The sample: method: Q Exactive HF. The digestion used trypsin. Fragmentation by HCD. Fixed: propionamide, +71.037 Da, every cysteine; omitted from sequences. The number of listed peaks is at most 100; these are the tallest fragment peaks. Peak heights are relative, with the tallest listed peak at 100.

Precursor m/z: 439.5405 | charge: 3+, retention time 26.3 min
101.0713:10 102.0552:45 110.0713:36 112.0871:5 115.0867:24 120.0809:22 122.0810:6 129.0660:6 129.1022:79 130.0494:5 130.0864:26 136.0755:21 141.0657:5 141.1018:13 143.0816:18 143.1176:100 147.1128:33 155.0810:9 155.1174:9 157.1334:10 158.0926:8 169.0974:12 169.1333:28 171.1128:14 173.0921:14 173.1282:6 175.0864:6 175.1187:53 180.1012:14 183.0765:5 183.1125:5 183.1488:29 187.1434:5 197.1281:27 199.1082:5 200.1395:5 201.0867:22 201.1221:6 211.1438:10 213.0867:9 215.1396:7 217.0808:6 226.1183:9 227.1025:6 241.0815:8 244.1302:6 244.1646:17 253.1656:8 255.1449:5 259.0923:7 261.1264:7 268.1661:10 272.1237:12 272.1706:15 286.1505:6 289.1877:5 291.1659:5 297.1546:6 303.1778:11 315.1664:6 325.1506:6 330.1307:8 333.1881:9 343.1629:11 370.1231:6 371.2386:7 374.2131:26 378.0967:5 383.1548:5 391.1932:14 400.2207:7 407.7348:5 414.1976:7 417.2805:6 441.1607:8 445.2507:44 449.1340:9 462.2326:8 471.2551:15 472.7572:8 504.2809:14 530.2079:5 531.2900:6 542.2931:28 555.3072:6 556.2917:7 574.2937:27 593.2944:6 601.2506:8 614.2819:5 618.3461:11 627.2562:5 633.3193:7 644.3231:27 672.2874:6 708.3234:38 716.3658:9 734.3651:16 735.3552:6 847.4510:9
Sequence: unknown
Observed mass: 1315.600 Da